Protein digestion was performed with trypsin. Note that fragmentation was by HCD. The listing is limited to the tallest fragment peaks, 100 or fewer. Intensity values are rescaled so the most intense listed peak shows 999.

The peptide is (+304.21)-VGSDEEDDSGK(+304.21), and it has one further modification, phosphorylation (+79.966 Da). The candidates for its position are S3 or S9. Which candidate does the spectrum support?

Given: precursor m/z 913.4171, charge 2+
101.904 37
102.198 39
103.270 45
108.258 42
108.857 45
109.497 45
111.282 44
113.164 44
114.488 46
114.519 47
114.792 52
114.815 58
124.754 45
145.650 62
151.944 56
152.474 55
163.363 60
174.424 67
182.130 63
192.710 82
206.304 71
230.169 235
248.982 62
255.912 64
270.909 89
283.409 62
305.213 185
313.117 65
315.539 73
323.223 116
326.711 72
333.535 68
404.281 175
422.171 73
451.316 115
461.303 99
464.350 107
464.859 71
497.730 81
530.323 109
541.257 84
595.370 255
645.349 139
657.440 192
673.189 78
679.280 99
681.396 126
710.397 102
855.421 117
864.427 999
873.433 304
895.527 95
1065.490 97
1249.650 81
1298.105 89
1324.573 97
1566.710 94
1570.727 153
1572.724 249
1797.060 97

Modification site S3, peptide (+304.21)-VGS(+79.97)DEEDDSGK(+304.21). Localization to S3 is in line with y3 at 595.370 and y4 at 710.397; localization to S9 is not.

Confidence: very high
Fragment matches:
cleaved tag 305.213
b1 404.281
y1 451.316
b2 461.303
b3-H3PO4 530.323
y3 595.370
b4-H3PO4 645.349
y4 710.397
precursor-H3PO4++ 864.427
y7-H2O 1065.490
y10-H3PO4 1324.573